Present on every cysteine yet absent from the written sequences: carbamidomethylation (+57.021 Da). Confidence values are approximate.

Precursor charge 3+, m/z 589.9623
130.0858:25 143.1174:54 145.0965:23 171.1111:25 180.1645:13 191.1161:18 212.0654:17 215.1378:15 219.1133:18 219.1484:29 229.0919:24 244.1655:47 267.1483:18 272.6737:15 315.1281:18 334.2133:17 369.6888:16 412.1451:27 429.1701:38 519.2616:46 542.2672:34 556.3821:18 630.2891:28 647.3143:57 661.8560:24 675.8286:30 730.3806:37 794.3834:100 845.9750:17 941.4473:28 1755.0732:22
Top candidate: NNEALLTAFFQQM[Oxidation]PK (prob. 99%)
Elemental formula: C79H122N20O24S
Calculated mass: 1766.8662 Da
Mass error: -0.6 ppm
Bonds covered: 7 of 14
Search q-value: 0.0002
Measured neutral mass: 1766.865 Da
Residues the ladder does not order: E3-A4, L5-A8, Q12-M13, P14-K15
Matched peaks:
* 130.09 = y1-NH3
* 191.12 = internal-AF-CO
* 212.07 = b2-NH3
* 215.14 = internal-LT
* 219.11 = internal-AF
* 229.09 = b2
* 244.17 = y2
* 315.13 = internal-NEA
* 412.15 = b4-NH3
* 429.17 = b4
* 519.26 = y4
* 630.29 = y5-NH3
* 647.31 = y5
* 730.38 = y6-CH4SO
* 794.38 = y6
* 941.45 = y7

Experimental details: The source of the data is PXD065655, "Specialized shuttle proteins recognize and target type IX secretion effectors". The sample was taken from Flavobacterium johnsoniae. The sample: strain: CJ1827 (streptomycin-resistant derivative of ATCC 17061); material: cell lysate; medium: Casitone Yeast Extract (CYE); extract: anti-GFP co-immunoprecipitation after DSSO cross-linking. Digestion enzyme: trypsin. The instrument used was Q Exactive Plus. Note that fragments of known charge are reported as if singly charged.